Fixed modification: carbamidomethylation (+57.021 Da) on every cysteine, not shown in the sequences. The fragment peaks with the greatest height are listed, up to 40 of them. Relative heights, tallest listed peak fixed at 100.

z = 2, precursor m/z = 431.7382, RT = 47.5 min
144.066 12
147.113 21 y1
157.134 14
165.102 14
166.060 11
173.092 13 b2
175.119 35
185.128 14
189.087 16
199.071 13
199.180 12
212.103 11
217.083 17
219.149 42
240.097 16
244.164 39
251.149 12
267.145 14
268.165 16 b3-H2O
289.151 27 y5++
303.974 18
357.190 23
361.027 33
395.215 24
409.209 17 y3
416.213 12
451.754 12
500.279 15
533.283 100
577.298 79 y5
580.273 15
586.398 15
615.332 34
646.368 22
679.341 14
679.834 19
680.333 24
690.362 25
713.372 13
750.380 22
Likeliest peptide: ATLPAFDK - fairly confident
Elemental formula: C40H63N9O12 | Theoretical neutral mass: 861.4596 Da | Matched intensity: 19% | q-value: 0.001 | Precursor neutral mass: 861.462 Da | Residues whose order the peaks leave open: A1-T2, P4-A5, F6-D7

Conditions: organism=Bos taurus. Sample details: material: hypothalamic arcuate nucleus. Digestion: trypsin. Acquisition: HCD on Q Exactive HF.